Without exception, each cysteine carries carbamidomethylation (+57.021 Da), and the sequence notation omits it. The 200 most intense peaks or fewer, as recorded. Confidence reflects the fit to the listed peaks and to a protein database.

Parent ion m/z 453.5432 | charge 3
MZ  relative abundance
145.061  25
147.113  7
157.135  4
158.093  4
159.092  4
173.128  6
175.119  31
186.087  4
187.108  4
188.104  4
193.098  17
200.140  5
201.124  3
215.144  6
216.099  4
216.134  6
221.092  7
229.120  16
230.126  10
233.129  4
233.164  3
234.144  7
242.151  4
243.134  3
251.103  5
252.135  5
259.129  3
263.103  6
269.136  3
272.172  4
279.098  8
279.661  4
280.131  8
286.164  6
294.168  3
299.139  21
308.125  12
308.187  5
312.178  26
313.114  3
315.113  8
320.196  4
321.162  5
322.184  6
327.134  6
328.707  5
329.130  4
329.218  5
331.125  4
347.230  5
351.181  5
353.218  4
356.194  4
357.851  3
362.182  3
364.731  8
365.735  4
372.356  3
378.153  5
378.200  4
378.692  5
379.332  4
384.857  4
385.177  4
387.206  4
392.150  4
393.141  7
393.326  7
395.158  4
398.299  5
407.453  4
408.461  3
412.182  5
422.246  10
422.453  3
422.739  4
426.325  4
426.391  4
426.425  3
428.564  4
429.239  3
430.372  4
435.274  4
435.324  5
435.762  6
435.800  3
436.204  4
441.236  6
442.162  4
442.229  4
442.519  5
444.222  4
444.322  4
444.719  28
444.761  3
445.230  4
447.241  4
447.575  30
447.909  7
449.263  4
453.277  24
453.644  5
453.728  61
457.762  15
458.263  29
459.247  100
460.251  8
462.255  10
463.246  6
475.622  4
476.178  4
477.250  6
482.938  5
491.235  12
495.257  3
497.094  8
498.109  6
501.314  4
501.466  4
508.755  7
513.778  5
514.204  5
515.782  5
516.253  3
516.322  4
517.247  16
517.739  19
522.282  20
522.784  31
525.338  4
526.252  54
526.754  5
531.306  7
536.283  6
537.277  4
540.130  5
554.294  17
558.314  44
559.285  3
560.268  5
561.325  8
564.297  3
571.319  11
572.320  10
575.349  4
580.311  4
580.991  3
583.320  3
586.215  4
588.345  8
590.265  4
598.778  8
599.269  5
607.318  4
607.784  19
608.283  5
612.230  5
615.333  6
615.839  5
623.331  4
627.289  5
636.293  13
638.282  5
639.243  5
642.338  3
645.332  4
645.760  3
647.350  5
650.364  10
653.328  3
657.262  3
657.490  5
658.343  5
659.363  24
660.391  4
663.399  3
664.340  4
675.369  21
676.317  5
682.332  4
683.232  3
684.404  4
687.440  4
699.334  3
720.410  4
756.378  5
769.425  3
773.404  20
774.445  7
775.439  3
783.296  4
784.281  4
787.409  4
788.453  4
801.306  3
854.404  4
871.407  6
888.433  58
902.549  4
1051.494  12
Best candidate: SGYYDNTVFHR
Estimated confidence: 99%
Other candidates: none
Mods: none | Mass error: +2.0 ppm | Intensity explained: 43% | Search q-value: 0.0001 | Source protein: Peptidyl-prolyl cis-trans isomerase (TGME49_270560, A0A125YV51) | Location: 71-81 | Protein's organism: Toxoplasma gondii
Matched peaks:
b2	145.061
y1-NH3	158.093
internal TV-CO	173.128
y1	175.119
internal NT-CO	188.104
internal GY-CO	193.098
internal TV	201.124
internal NT	216.099
internal GY	221.092
internal YD-CO	251.103
internal YD	279.098
y4^2	279.661
a3	280.131
y2-H2O	294.168
internal YY-CO	299.139
b3	308.125
y2	312.178
internal DNT-H2O	313.114
internal YY	327.134
internal DNT	331.125
y6-H2O^2	378.200
y6-NH3^2	378.692
y6^2	387.206
internal YDN	393.141
y7-NH3^2	436.204
y3-H2O	441.236
internal YYD	442.162
y7^2	444.719
y3	459.247
y3 iso1	460.251
y8-H2O^2	517.247
y8-NH3^2	517.739
y8^2	526.252
y8^2 iso1	526.754
y4	558.314
b5	586.215
y9-H2O^2	598.778
y9-NH3^2	599.269
y9^2	607.784
y9^2 iso1	608.283
y10-H2O^2	627.289
y10^2	636.293
y5-NH3	642.338
y5	659.363
b6-NH3	683.232
y6-NH3	756.378
y6	773.404
b7-H2O	783.296
b7-NH3	784.281
b7	801.306
y7-NH3	871.407
y7	888.433
y8	1051.494

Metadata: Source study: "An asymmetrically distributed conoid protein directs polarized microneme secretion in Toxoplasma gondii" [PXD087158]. The sample derives from Toxoplasma gondii ME49. Proximity-labelling proteomics in Toxoplasma gondii to map protein neighbourhoods of the inner conoid. CF5-TurboID samples were compared with cytosolic TurboID controls, and N- and C-terminal ICAT TurboID fusions were compared with matching controls, with two to three biological replicates each. Sample details: extract: streptavidin enrichment of biotinylated proteins, in-gel tryptic digest. The proteins had been digested by trypsin.